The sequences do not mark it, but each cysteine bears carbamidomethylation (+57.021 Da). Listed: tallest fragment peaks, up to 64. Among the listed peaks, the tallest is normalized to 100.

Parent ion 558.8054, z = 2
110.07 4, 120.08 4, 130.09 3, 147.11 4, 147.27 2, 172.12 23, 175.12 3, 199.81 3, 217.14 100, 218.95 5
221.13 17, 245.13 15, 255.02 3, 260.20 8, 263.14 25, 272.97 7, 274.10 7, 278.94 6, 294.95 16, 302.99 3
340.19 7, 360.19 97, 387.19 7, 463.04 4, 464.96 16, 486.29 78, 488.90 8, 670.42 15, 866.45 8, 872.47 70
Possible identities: {"MISDAIPELK": 0.85, "none of these": 0.15}
Mods: none
Theoretical neutral mass: 1115.5896 Da
Intensity explained: 55%
Bonds covered: 5 of 9
Neutral mass: 1115.596 Da
Residues whose order the peaks leave open: M1-I2, S3-D4, A5-I6, P7-E8
Peaks accounted for:
110.07 4 = n/a, 120.08 4 = n/a, 130.09 3 = y1-NH3, 147.11 4 = y1, 147.27 2 = n/a, 172.12 23 = n/a, 175.12 3 = n/a, 199.81 3 = n/a, 217.14 100 = a2, 218.95 5 = n/a
221.13 17 = n/a, 245.13 15 = b2, 255.02 3 = n/a, 260.20 8 = y2, 263.14 25 = n/a, 272.97 7 = n/a, 274.10 7 = internal SDA, 278.94 6 = n/a, 294.95 16 = n/a, 302.99 3 = n/a
340.19 7 = internal IPE, 360.19 97 = n/a, 387.19 7 = internal ISDA, 463.04 4 = n/a, 464.96 16 = n/a, 486.29 78 = y4, 488.90 8 = n/a, 670.42 15 = y6, 866.45 8 = n/a, 872.47 70 = y8

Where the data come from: Sample species: Homo sapiens. The digesting enzyme was trypsin. Fragmentation = HCD.